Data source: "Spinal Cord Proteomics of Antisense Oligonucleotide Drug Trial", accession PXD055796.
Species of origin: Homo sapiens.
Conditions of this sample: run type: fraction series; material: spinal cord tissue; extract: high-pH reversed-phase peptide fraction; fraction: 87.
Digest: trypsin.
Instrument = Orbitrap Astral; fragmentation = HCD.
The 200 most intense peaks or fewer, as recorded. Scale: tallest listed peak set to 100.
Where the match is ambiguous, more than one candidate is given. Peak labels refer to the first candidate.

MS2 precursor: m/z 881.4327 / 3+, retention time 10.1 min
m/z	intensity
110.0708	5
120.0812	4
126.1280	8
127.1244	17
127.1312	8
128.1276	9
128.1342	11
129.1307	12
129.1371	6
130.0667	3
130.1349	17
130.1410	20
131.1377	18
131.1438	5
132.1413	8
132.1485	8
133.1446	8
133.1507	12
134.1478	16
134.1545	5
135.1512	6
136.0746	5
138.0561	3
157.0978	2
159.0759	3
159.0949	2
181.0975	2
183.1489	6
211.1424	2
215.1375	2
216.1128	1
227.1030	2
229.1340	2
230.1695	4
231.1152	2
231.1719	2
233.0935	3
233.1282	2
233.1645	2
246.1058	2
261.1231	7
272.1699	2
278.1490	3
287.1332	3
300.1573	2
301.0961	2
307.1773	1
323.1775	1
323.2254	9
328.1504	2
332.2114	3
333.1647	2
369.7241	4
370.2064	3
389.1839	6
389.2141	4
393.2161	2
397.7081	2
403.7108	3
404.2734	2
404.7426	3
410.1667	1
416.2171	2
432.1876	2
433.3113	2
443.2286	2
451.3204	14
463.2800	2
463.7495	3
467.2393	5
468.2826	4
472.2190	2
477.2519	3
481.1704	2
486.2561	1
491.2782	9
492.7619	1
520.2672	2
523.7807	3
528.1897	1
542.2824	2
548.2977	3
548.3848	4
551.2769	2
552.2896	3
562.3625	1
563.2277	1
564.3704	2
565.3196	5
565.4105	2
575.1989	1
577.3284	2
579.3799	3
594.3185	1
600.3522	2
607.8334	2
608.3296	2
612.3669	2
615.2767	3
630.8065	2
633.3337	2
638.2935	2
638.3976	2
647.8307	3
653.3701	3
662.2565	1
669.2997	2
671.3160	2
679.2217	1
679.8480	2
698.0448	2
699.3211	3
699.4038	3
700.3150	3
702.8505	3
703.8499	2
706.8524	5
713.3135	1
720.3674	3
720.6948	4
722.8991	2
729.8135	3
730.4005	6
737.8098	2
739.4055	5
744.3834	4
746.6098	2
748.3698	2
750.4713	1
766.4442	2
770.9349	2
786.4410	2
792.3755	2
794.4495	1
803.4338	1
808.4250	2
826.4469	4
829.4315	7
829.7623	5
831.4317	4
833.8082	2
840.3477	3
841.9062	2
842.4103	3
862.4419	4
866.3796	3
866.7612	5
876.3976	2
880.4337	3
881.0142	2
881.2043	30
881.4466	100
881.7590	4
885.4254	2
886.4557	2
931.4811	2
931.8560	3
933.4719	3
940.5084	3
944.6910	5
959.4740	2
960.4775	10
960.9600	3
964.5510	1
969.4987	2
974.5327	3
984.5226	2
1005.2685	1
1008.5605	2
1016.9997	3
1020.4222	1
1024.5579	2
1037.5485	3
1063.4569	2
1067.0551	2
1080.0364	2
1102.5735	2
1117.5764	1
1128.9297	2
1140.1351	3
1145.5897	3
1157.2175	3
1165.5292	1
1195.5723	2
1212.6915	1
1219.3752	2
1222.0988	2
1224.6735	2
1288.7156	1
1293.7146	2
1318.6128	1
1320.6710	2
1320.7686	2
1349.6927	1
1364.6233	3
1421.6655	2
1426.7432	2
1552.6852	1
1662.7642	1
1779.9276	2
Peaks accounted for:
451.3204: y1
579.3799: y2
739.4055: y3
370.2064: y3++
826.4469: y4
984.5226: y6
492.7619: y6++
647.8307: y8++
841.9062: y11++
491.2782: b2
548.2977: b3
831.4317: b5
960.4775: b6
433.3113: y1-H2O
562.3625: y2-NH3
808.4250: y4-H2O
702.8505: y9-H2O++
463.2800: a2
803.4338: a5
389.1839: PYQ internal
120.0812: Imm-F
136.0746: Imm-Y
159.0949: Imm-W
126.1280: tag reporter
127.1244: tag reporter
127.1312: tag reporter
128.1276: tag reporter
128.1342: tag reporter
129.1307: tag reporter
129.1371: tag reporter
130.1349: tag reporter
130.1410: tag reporter
131.1377: tag reporter
131.1438: tag reporter
132.1413: tag reporter
132.1485: tag reporter
133.1446: tag reporter
133.1507: tag reporter
134.1478: tag reporter
134.1545: tag reporter
135.1512: tag reporter
842.4103: y11++ isotope
Hits: {"[+304.2071]-ADGPWEPYQFYSASC[+57.0215]QK[+304.2071]": "very high, 99%"}
PTMs: a TMTpro tag on the N-terminus, carbamidomethylation on C15 and a TMTpro tag on K17
Molecular formula: C108[13C]14H174N24[15N]4O35S
Calculated mass: 2641.2768 Da
Precursor error: -0.2 ppm
Intensity explained: 36%
Neutral mass: 2641.276 Da